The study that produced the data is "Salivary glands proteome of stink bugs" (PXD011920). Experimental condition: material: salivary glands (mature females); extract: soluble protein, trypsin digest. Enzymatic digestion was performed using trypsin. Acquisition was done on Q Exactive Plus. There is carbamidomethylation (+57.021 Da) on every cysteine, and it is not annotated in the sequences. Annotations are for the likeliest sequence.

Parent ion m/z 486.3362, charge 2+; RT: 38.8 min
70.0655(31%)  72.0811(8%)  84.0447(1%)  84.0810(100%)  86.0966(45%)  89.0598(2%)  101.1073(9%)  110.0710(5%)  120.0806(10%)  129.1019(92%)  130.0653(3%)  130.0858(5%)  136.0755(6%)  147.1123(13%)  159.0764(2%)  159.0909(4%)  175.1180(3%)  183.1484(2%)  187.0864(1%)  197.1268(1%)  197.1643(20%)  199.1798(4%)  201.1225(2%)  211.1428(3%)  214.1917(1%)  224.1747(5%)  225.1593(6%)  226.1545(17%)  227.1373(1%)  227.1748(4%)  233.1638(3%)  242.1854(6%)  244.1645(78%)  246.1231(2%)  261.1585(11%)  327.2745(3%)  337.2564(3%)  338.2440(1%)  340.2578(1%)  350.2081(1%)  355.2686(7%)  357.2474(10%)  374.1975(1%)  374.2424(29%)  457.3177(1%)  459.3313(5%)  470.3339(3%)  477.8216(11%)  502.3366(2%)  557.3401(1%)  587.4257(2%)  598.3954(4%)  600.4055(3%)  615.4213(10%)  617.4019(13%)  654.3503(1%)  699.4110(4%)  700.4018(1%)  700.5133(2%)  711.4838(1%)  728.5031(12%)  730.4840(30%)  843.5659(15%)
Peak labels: 70.0655: imm. P; 84.0810: imm. K-NH3; 86.0966: imm. L/I; 101.1073: a1; 120.0806: imm. F; 129.1019: y1-H2O; 130.0858: y1-NH3; 147.1123: y1; 183.1484: LP-CO internal; 199.1798: IL-CO internal; 211.1428: LP internal; 214.1917: a2; 224.1747: b2-H2O; 225.1593: b2-NH3; 226.1545: y2-H2O; 227.1373: y2-NH3; 227.1748: IL internal; 233.1638: IF-CO internal; 242.1854: b2; 244.1645: y2; 261.1585: IF internal; 327.2745: a3; 337.2564: b3-H2O; 338.2440: b3-NH3; 340.2578: ILI internal; 355.2686: b3; 357.2474: y3; 374.2424: LIF internal; 477.8216: precursor-NH3++; 587.4257: a5; 598.3954: b5-NH3; 615.4213: b5; 617.4019: y5; 700.5133: a6; 711.4838: b6-NH3; 728.5031: b6; 730.4840: y6; 843.5659: y7
Best hit: KILIFLPK
Conf.: strong, 95%
PTMs: none
Chemical formula: C50H86N10O9
Monoisotopic mass: 970.6579 Da
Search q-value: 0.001
Order not fixed by the main ion series: I4-F5